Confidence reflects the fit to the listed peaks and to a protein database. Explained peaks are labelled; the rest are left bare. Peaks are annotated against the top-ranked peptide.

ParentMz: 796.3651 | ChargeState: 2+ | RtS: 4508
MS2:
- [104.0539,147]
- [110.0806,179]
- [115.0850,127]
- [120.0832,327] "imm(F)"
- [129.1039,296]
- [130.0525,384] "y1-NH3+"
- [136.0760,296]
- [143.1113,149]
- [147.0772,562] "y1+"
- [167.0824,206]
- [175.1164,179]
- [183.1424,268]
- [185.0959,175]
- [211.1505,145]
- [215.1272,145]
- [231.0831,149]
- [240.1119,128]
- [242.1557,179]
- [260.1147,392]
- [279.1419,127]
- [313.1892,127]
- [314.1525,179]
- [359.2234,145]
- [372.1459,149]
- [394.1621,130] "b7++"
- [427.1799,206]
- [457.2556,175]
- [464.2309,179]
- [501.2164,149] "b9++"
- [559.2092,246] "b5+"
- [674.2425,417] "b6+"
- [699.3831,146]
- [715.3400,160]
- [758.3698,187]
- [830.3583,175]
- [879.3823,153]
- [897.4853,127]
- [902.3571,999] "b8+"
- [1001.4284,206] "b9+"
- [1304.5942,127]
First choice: DDRGDDLDVPSFLQ, 90%
Calculated monoisotopic mass: 1590.7162 Da
Protein match: Cell division protein FtsZ (ftsZ, P94337)
Location: 429-442

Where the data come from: Source species: Corynebacterium glutamicum ATCC 13032. Sample details: strain: ATCC 13032; genotype: wild type; material: cells; medium: glucose minimal medium; time: late exponential phase; treatment: regular iron; dose: 36 µM iron. The digest was prepared with trypsin. Analysis was carried out on TripleTOF 6600.